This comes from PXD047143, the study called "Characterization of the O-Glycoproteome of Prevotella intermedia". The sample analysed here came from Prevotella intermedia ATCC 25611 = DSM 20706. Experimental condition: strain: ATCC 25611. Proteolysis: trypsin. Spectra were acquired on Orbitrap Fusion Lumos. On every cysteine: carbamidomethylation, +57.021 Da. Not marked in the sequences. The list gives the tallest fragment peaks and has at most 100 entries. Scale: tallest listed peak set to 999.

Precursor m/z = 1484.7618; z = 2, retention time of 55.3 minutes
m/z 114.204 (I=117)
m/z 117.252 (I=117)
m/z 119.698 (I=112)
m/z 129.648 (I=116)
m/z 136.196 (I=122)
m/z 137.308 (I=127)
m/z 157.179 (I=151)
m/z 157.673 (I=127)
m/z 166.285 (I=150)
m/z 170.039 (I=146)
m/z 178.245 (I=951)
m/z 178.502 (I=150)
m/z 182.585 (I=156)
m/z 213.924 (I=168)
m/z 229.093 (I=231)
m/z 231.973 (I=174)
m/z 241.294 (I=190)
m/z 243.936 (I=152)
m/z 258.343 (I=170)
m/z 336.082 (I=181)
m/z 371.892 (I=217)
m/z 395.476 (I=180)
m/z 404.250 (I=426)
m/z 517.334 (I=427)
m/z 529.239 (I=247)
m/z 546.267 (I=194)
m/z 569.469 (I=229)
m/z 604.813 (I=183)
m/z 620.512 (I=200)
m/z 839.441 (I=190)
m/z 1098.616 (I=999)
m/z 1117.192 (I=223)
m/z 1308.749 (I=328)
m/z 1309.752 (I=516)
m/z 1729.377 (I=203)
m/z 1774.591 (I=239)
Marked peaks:
404.250  y4+
517.334  y5+ +I
1098.616  y11+
1308.749  y13+ +PL
546.267  b5+
529.239  b5-NH3+
1309.752  y13+ isotope
ID: GINNFIMGAVDQQTGNPLPNGDVVISGIK, about even, 60%; something else, about even, 40%
Precursor neutral mass: 2967.509 Da